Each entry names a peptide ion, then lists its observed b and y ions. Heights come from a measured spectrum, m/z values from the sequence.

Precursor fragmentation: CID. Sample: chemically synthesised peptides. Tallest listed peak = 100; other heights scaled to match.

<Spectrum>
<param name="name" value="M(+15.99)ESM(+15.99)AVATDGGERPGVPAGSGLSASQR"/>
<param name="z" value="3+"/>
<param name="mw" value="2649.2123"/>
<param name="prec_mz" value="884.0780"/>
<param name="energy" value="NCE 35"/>
<mz>277.085 303.178 331.185 364.117 390.210 403.212 461.247 467.241 511.153 548.279 565.302 582.190 642.339 661.363 681.258 684.282 718.384 720.389 752.295 761.319 784.911 805.416 810.853 813.421 841.932 853.343 859.380 862.438 899.446 923.409 933.475 949.969 966.925 968.370 985.488 995.436 1025.391 1030.528 1035.022 1051.978 1070.541 1082.413 1095.494 1129.596 1144.058 1174.528 1186.617 1187.574 1211.455 1238.558 1283.670 1367.557 1439.771 1464.609 1521.631 1568.814 1620.699 1682.857</mz>
<y>2 2 1 3 1 1 2 1 3 3 3 8 9 4 13 4 6 13 8 7 8 5 8 10 38 8 7 19 21 4 6 30 4 5 100 3 6 24 18 3 26 3 3 1 20 3 2 31 5 3 6 3 1 1 1 1 3 1</y>
<annotation>"b2" "y2" "y6++" "b3" "y3" "y8++" "y4" "y10++" "b4" "y5" "y12++" "b5" "y14++" "y6" "b6" "b13++" "y7" "y15++" "b7" "b15++" "y16++" "y8" "b16++" "y17++" "y18++" "b8" "b17++" "y9" "y19++" "b19++" "y10" "y20++" "b20++" "b9" "y21++" "b21++" "b10" "y11" "y22++" "b22++" "y23++" "b11" "b23++" "y12" "y24++" "b25++" "y13" "y25++" "b12" "b26++" "y14" "b13" "y15" "b14" "b15" "y16" "b16" "y18"</annotation>
</Spectrum>

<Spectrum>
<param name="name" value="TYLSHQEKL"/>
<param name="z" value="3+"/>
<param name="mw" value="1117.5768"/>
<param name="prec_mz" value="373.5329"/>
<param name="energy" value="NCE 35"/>
<mz>132.102 195.123 259.153 260.197 265.118 301.650 327.682 365.680 371.198 378.202 389.239 427.740 430.201 465.234 494.248 509.272 517.298 602.293 654.357 741.389 854.473 859.394</mz>
<y>1 1 1 1 18 1 4 1 1 1 1 100 1 1 1 24 1 1 1 1 1 1</y>
<annotation>"y1" "y3++" "y4++" "y2" "b2" "b5++" "y5++" "b6++" "y6++" "b3" "y3" "y7++" "b7++" "b4" "b8++" "y8++" "y4" "b5" "y5" "y6" "y7" "b7"</annotation>
</Spectrum>

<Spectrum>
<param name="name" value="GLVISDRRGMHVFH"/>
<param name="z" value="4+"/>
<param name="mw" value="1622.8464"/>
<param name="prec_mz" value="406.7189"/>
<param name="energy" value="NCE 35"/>
<mz>152.076 156.077 171.113 201.610 243.116 270.140 270.181 295.150 303.145 347.184 364.171 371.216 383.265 441.243 442.221 449.267 452.231 470.297 477.778 485.254 490.266 520.272 522.949 539.273 543.298 577.785 585.324 611.827 621.301 661.362 670.313 741.425</mz>
<y>1 1 3 1 1 1 1 1 1 9 3 1 1 1 1 1 18 2 1 100 1 2 1 1 1 1 1 1 1 1 1 1</y>
<annotation>"y2++" "y1" "b2" "y3++" "y6+++" "y4++" "b3" "y7+++" "y2" "y8+++" "y6++" "b7++" "b4" "b12+++" "y7++" "b8++" "y11+++" "b5" "b9++" "y12+++" "b13+++" "y8++" "y13+++" "y4" "b10++" "y9++" "b6" "b11++" "y10++" "b12++" "y5" "b7"</annotation>
</Spectrum>

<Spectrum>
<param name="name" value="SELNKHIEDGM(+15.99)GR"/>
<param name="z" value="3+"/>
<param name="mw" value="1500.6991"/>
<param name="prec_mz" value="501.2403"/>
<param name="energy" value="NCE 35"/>
<mz>175.119 190.092 217.082 232.140 276.116 330.166 355.185 379.176 397.179 411.727 436.197 444.209 465.709 476.248 529.756 533.762 551.224 562.273 572.304 586.777 635.790 643.320 664.301 680.267 707.841 709.363 793.351 822.447 930.410 951.489</mz>
<y>1 1 22 1 1 3 12 2 26 24 32 19 10 44 9 28 47 1 3 30 5 100 2 34 3 12 5 2 4 1</y>
<annotation>"y1" "y3++" "b2" "y2" "y5++" "b3" "b6++" "y3" "y7++" "b7++" "y4" "b4" "y8++" "b8++" "y9++" "b9++" "y5" "b10++" "b5" "y10++" "b11++" "y11++" "b12++" "y6" "y12++" "b6" "y7" "b7" "y8" "b8"</annotation>
</Spectrum>

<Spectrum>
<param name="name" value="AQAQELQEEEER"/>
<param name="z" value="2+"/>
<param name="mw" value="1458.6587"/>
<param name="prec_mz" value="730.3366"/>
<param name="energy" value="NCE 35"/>
<mz>271.140 304.162 399.199 433.204 528.241 531.241 562.247 595.270 630.789 641.325 691.289 694.818 769.384 819.348 898.427 932.432 1027.469 1061.475 1156.512 1189.533 1260.570 1285.554 1388.629</mz>
<y>12 17 12 29 33 1 41 13 79 40 81 15 27 100 23 97 22 85 19 50 89 16 1</y>
<annotation>"b3" "y2" "b4" "y3" "b5" "y8++" "y4" "y9++" "y10++" "b6" "y5" "y11++" "b7" "y6" "b8" "y7" "b9" "y8" "b10" "y9" "y10" "b11" "y11"</annotation>
</Spectrum>

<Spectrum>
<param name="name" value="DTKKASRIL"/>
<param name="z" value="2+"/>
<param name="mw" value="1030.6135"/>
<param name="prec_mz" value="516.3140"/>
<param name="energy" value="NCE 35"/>
<mz>217.082 237.140 245.186 280.182 316.174 344.229 345.177 394.225 401.287 408.277 450.767 458.801 473.272 544.309 559.356 631.341 687.451 787.442 815.546 900.526 916.594</mz>
<y>4 3 15 2 2 15 5 16 32 4 100 94 7 3 2 4 13 11 2 28 1</y>
<annotation>"b2" "b4++" "y2" "y5++" "b6++" "y6++" "b3" "b7++" "y3" "y7++" "b8++" "y8++" "b4" "b5" "y5" "b6" "y6" "b7" "y7" "b8" "y8"</annotation>
</Spectrum>